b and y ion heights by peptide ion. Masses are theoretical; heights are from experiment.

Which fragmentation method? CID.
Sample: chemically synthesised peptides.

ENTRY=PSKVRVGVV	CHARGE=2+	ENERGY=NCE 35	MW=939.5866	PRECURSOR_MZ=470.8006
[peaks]
843.541 <17%> y8
823.515 <8%> b8
756.509 <21%> y7
724.446 <3%> b7
667.425 <3%> b6
628.414 <39%> y6
568.357 <7%> b5
529.346 <18%> y5
422.274 <32%> y8++
412.255 <100%> b4
378.758 <21%> y7++
373.245 <7%> y4
362.727 <7%> b7++
334.216 <2%> b6++
314.711 <2%> y6++
313.187 <9%> b3
284.682 <2%> b5++
274.176 <1%> y3
217.155 <3%> y2
206.631 <3%> b4++
185.092 <8%> b2

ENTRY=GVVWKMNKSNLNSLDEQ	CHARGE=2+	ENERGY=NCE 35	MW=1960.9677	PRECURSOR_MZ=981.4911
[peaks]
1706.817 <4%> y14
1686.863 <6%> b15
1571.836 <7%> b14
1520.737 <10%> y13
1458.752 <8%> b13
1392.642 <25%> y12
1371.720 <25%> b12
1261.602 <19%> y11
1257.677 <35%> b11
1147.559 <14%> y10
1144.593 <15%> b10
1030.550 <5%> b9
1019.464 <7%> y9
952.980 <11%> y16++
943.518 <21%> b8
932.432 <8%> y8
908.457 <48%> b16++
903.446 <22%> y15++
853.912 <37%> y14++
843.935 <100%> b15++
818.389 <9%> y7
815.423 <21%> b7
786.422 <17%> b14++
760.872 <12%> y13++
729.880 <6%> b13++
705.305 <13%> y6
701.380 <15%> b6
686.364 <2%> b12++
631.305 <2%> y11++
629.342 <2%> b11++
591.262 <11%> y5
574.283 <1%> y10++
572.800 <2%> b10++
570.340 <3%> b5
515.779 <1%> b9++
504.230 <4%> y4
442.245 <8%> b4
391.146 <3%> y3

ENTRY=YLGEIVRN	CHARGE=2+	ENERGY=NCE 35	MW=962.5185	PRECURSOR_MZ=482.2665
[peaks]
831.472 <11%> b7
800.462 <3%> y7
687.378 <100%> y6
675.371 <7%> b6
630.357 <5%> y5
576.303 <9%> b5
501.314 <19%> y4
463.219 <12%> b4
416.240 <15%> b7++
400.735 <3%> y7++
388.230 <18%> y3
334.176 <3%> b3
289.162 <12%> y2
277.155 <35%> b2

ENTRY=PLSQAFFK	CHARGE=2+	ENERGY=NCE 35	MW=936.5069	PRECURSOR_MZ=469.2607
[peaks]
840.461 <15%> y7
791.409 <3%> b7
727.377 <100%> y6
644.340 <5%> b6
640.345 <5%> y5
512.287 <5%> y4
497.272 <2%> b5
441.250 <13%> y3
426.235 <3%> b4
298.176 <3%> b3
294.181 <6%> y2
211.144 <18%> b2
147.113 <2%> y1